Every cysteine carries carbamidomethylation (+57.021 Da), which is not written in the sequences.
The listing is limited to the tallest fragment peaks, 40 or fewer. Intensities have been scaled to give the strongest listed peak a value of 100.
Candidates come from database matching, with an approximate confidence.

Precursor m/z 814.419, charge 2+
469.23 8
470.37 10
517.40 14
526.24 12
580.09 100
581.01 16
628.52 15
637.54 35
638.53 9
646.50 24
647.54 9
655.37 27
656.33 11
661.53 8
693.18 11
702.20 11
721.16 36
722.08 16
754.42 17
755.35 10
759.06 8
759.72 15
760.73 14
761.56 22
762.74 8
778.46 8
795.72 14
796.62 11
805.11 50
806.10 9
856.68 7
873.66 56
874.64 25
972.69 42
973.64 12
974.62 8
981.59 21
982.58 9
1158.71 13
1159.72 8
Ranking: unidentified
Neutral mass: 1626.823 Da

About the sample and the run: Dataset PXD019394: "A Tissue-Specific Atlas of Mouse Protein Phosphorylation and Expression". Species of origin: Mus musculus. Sample details: run type: fraction series; material: brain; extract: whole proteome, in-gel tryptic digest; fraction: 7. Proteolytic enzyme: trypsin. Acquisition details: instrument LTQ Orbitrap, fragmentation CID. Fragment tolerance: 0.5 m/z.